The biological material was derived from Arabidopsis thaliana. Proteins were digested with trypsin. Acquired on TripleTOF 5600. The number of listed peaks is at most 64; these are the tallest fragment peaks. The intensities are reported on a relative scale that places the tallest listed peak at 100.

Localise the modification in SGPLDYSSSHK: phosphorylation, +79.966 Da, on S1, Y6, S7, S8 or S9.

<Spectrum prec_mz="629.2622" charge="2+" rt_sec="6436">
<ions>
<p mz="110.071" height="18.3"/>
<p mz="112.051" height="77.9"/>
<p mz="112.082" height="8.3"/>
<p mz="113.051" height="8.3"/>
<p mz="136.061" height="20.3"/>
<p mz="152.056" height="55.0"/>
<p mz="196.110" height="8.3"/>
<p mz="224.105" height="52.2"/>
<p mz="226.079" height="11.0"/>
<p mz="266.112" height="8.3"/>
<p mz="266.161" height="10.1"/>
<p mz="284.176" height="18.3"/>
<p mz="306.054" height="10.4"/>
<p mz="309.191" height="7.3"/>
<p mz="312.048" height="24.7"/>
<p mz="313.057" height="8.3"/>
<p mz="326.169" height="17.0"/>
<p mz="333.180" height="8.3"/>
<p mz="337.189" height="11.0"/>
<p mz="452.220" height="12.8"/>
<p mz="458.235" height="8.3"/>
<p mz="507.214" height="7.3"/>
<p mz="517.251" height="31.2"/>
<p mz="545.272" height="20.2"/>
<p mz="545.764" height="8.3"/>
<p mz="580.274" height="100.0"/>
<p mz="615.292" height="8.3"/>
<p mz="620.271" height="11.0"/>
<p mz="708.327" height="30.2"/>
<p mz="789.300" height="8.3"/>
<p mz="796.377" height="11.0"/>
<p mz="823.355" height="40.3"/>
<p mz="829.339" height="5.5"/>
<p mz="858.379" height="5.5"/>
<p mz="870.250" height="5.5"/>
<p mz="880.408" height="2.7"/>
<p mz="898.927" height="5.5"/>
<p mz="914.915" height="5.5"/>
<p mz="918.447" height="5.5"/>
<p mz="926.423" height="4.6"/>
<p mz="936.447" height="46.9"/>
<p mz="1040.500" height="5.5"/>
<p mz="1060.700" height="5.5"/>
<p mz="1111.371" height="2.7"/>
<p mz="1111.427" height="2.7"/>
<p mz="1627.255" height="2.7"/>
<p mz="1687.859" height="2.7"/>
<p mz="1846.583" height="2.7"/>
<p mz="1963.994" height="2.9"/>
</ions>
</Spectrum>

Evidence: y9^2+ at 517.251, y7 at 823.355 and y8 at 936.447. Fits S1. Does not fit Y6. Putting the modification on S1 matches y9^2+ at 517.251, y7 at 823.355 and y8 at 936.447; putting it on S7 does not. Take y9^2+ at 517.251, y7 at 823.355 and y8 at 936.447: this evidence fits S1 and not S8. The modification sits at S1, so the peptide is S[Phospho]GPLDYSSSHK.

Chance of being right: 99%
Assignments: 110.071 (imm(H)), 224.105 (b3-H3PO4), 266.161 (y2-H2O), 284.176 (y2), 337.189 (b4-H3PO4), 452.220 (b5-H3PO4), 458.235 (y4), 507.214 (b10-H3PO4^2+), 517.251 (y9^2+), 545.272 (y5), 545.764 (y10^2+), 580.274 (p-H3PO4^2+), 708.327 (y6), 823.355 (y7), 918.447 (y8-H2O), 936.447 (y8), 1111.427 (b10)